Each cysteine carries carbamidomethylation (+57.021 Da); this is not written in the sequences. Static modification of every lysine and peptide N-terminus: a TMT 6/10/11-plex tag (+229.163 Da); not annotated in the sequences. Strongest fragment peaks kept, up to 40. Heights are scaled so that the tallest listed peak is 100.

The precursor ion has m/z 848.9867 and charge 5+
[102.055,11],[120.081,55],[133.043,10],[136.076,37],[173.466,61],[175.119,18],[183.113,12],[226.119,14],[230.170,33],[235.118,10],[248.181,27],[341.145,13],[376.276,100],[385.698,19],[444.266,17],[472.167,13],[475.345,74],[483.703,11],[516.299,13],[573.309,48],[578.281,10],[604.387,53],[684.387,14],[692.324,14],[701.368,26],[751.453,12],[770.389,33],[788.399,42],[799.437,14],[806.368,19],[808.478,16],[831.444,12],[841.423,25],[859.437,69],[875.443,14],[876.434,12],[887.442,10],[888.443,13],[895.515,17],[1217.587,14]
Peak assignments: y1 376.276, y2 475.345, b6 859.437, Imm-F 120.081, y3 604.387, b3 573.309, b5 788.399, Imm-Y 136.076, b5-H2O 770.389, tag ion 230.170, b4 701.368, b6-H2O 841.423, b2 444.266, y6 895.515, y5 808.478, int PQ 226.119, int PSGDD 472.167, int DPQ 341.145, a6 831.444, y4 751.453, Imm-E 102.055, int PH 235.118
Sequence: DVEQSAPSGDDEAQM[Oxidation]NDPQDPHSSGLTYESGFEVK (probable)
Modifications: oxidation on M15
Calculated monoisotopic mass: 4239.9068 Da
Precursor error: -2.3 ppm
Explained intensity: 71%
Order not fixed by the main ion series: D1-V2, P7-E29

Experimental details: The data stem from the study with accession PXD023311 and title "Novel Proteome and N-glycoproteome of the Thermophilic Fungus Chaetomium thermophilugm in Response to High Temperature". Species sampled: Thermochaetoides thermophila. Sample conditions: strain: CGMCC 3.17990; material: mycelium; medium: CCM medium; time: 3 days growth; temperature: 30, 50 and 55 °C mixed in one TMT set; fraction: 1. Digestion: trypsin. Spectra from Q Exactive Plus, fragmentation method HCD.